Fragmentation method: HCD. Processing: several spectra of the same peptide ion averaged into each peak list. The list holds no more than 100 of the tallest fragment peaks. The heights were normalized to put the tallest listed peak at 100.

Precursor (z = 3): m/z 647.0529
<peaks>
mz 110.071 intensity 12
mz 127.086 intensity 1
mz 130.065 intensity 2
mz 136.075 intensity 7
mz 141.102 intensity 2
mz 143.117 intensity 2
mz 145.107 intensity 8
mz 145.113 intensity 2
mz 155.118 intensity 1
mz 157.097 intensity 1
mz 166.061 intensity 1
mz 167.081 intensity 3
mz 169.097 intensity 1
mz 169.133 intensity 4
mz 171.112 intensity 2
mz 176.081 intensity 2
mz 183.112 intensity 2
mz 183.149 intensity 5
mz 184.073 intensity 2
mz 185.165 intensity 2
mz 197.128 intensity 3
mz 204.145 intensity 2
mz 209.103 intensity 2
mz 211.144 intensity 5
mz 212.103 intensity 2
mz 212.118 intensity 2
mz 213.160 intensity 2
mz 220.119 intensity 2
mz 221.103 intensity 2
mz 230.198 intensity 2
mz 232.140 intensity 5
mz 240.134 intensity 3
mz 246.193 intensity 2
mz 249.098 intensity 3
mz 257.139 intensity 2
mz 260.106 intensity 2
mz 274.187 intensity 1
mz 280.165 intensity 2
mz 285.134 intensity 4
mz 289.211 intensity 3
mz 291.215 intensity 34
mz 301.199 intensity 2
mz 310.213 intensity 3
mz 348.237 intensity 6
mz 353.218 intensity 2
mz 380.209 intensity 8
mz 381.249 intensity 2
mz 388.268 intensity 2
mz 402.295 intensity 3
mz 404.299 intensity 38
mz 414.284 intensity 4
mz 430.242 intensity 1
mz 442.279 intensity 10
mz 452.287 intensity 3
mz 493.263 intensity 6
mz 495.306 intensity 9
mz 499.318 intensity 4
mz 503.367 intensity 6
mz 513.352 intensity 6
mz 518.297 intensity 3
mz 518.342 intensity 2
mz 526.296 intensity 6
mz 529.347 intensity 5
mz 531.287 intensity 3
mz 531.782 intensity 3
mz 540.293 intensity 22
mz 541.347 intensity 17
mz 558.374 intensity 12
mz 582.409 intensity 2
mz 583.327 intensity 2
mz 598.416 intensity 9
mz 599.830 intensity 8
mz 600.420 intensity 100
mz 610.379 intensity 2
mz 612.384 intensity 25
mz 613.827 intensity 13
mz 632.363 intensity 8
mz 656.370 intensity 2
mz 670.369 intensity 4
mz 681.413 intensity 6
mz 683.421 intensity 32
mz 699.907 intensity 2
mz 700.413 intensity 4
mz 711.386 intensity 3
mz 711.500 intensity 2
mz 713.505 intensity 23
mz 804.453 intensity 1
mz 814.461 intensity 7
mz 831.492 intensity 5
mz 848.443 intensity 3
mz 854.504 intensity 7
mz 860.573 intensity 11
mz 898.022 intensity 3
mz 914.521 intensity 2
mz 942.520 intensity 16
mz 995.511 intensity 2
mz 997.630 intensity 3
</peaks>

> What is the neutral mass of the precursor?
1938.137 Da = 3 × (m/z − 1.00728).

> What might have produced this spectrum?
* (itraq4)-SPLVAAMQHFLPVLK(itraq4) [confident, 99%]

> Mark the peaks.
ion	m/z
Imm-H	110.071
int VA-CO	143.117
intact tag	145.107
int PV-CO	169.133
int VA	171.112
int PL-CO	183.149
int LV-CO	185.165
int PV	197.128
a1	204.145
int PL	211.144
int LV	213.160
b1	232.140
int HF-CO	257.139
int MQ	260.106
y1-NH3	274.187
int HF	285.134
y1	291.215
a2	301.199
int PLV	310.213
int PLVA	381.249
y2	404.299
a3	414.284
b3	442.279
int PLVAA	452.287
y7++	499.318
y3	503.367
a4	513.352
b9-H2O++	531.287
b9-NH3++	531.782
b9++	540.293
b4	541.347
y4-H2O	582.409
int PLVAAM	583.327
y4	600.420
b5	612.384
b10++	613.827
b11++	670.369
b6	683.421
y11++	699.907
y5	713.505
b7	814.461
y14++	854.504
y6	860.573
a8	914.521
b8	942.520
y7	997.630